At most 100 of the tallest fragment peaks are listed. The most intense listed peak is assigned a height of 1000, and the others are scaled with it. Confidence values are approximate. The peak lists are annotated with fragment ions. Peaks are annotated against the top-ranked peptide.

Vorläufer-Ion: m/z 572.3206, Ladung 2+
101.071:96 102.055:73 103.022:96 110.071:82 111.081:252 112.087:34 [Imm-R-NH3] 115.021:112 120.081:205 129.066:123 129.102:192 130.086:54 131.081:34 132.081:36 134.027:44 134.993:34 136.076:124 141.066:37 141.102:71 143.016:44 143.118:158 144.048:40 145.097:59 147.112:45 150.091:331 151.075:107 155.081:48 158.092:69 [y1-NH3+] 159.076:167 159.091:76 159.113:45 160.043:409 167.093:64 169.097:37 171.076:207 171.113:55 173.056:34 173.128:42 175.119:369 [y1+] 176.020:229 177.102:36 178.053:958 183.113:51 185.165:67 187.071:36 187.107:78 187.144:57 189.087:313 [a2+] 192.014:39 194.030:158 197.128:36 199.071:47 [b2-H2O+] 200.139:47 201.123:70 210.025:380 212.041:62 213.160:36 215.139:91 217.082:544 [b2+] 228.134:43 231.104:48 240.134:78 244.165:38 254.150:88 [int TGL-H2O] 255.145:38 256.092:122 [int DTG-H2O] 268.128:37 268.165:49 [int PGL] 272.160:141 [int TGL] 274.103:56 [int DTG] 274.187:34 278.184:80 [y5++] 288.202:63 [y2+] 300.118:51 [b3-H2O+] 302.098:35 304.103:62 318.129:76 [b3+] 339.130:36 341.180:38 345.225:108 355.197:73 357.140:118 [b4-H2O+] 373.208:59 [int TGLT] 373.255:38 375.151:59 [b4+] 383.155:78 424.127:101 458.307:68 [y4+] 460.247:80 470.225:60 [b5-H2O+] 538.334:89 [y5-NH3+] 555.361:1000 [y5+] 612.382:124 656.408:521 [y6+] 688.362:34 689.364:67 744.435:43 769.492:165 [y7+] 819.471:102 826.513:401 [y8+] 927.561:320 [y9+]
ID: TDTGLTPGLLR - 99%
Molecular formula: C49H86N14O17
Monoisotopic mass: 1142.6295 Da
Mass error: -2.5 ppm
Backbone bonds with an ion: 8 of 10
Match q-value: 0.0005
Neutral mass: 1142.627 Da
Order not shown by the fragments: T1-D2, G8-L9

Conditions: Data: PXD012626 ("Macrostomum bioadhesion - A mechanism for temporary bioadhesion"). The analysed material came from Macrostomum lignano. Enzyme: trypsin. The instrument was Q Exactive, and the fragmentation method was HCD.